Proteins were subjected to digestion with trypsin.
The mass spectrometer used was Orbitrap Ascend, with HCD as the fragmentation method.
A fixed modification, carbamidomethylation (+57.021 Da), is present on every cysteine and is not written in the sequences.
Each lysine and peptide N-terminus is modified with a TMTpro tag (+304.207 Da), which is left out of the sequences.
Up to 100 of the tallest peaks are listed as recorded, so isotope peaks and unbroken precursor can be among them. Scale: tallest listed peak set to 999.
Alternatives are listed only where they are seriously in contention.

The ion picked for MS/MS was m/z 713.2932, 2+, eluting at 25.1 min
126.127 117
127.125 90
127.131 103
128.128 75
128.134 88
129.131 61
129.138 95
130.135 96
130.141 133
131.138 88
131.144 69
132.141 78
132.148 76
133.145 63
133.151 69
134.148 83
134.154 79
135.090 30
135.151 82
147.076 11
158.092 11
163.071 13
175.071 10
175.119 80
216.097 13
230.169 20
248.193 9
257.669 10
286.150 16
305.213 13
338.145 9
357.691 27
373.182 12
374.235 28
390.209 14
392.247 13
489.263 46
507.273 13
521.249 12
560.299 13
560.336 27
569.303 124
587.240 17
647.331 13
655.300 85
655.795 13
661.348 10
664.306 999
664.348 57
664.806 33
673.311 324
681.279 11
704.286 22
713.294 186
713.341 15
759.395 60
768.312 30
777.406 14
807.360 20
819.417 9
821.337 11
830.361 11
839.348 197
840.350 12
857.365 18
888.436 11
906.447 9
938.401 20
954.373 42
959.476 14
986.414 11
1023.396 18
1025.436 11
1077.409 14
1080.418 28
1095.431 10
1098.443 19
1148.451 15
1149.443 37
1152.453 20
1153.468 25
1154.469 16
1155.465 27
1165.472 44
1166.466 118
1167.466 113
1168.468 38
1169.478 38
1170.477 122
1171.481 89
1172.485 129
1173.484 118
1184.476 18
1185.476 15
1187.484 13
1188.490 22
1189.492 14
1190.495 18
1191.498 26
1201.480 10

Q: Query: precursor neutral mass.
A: 1424.572 Da, obtained as 2 × (m/z − 1.00728).

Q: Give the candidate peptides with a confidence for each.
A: S[Phospho]DASCMSQR
Confidence: very strong, 99%

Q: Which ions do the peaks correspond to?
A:
mz,ion
126.127,reporter ion
127.125,reporter ion
127.131,reporter ion
128.128,reporter ion
128.134,reporter ion
129.131,reporter ion
129.138,reporter ion
130.135,reporter ion
130.141,reporter ion
131.138,reporter ion
131.144,reporter ion
132.141,reporter ion
132.148,reporter ion
133.145,reporter ion
133.151,reporter ion
134.148,reporter ion
134.154,reporter ion
135.151,reporter ion
158.092,y1-NH3
175.119,y1
216.097,internal SQ
286.150,y2-NH3
305.213,cleaved tag
373.182,y3-NH3
390.209,y3
489.263,b2-H3PO4
521.249,y4
560.299,b3-H3PO4
587.240,b2
647.331,b4-H3PO4
664.306,prec-H3PO4^2
664.806,prec-H3PO4^2 isotope
681.279,y5
704.286,prec-H2O^2
713.294,prec^2
768.312,y6
807.360,b5-H3PO4
821.337,y7-H2O
839.348,y7
840.350,y7 isotope
938.401,b6-H3PO4
954.373,y8
1025.436,b7-H3PO4

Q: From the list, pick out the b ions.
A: b2.

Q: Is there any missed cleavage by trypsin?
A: It has none.